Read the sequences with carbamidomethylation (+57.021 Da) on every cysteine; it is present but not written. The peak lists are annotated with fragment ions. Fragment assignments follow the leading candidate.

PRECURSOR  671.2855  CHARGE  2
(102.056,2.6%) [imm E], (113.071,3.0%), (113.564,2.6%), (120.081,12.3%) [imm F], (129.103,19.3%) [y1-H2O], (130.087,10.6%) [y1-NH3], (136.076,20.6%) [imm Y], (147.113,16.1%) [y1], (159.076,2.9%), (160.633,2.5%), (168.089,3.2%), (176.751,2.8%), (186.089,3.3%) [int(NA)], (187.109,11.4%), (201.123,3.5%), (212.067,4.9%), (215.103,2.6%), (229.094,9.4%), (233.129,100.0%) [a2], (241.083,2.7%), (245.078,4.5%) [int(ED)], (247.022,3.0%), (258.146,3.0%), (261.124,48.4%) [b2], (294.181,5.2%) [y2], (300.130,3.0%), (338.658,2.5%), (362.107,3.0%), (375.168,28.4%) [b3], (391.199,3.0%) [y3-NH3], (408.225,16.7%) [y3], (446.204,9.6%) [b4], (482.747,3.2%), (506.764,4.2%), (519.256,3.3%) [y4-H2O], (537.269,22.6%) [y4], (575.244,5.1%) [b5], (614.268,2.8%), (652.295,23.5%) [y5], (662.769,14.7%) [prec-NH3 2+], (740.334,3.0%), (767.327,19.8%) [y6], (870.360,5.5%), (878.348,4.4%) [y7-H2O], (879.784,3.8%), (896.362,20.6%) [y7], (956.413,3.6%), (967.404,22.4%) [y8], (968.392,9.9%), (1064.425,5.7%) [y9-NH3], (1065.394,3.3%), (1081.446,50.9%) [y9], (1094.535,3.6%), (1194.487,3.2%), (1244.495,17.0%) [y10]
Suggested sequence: PYNAEDN(deam)ENFK, 99%
PTMs: deamidation on N7; Measured neutral mass: 1340.556 Da; Residues whose order the peaks leave open: none

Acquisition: The sample was obtained from Homo sapiens. Recorded for this sample: method: Q Exactive, LC-MS/MS. The proteins underwent trypsin digestion. Fragmentation: HCD.